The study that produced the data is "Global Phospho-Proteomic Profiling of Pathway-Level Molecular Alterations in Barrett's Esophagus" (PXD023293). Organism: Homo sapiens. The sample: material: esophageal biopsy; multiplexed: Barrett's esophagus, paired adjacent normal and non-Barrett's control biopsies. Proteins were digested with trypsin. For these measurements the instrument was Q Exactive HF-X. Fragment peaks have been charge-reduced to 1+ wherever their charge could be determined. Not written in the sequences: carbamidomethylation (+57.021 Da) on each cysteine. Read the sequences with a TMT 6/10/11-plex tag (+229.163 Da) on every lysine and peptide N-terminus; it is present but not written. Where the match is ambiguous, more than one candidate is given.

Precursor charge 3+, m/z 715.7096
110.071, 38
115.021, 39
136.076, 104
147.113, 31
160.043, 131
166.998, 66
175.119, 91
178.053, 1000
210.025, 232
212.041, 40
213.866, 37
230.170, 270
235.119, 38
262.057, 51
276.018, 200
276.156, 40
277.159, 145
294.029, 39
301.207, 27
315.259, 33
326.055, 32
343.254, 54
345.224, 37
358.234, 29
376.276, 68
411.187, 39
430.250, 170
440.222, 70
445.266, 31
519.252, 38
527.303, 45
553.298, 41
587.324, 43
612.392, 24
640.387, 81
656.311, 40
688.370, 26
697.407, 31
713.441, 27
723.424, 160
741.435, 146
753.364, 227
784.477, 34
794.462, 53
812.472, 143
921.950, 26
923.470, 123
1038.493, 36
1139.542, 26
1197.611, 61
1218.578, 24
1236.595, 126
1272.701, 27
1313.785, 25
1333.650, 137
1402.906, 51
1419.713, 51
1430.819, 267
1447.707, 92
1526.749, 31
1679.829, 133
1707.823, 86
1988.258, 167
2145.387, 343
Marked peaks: 110.071 is imm(H); 175.119 is y1; 230.170 is whole tag; 301.207 is b1; 411.187 is int PPTN(deam); 430.250 is b2; 519.252 is y4; 527.303 is b3; 612.392 is a4; 640.387 is b4; 656.311 is y5; 713.441 is a5; 723.424 is b5-H2O; 741.435 is b5; 753.364 is y6; 784.477 is a6; 794.462 is b6-H2O; 812.472 is b6; 923.470 is y8; 1038.493 is y9; 1139.542 is y10; 1218.578 is y11-H2O; 1236.595 is y11; 1333.650 is y12
Peptide candidates:
1. AEPLTAPPTN(deam)GLPHTQDR | 0.99
Elemental formula: C90[13C]4H150N25[15N]O31 | Theoretical neutral mass: 2144.1065 Da | Precursor mass error: +0.2 ppm | Explained intensity: 34% | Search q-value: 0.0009 | Organism: Homo sapiens | Observed mass: 2144.107 Da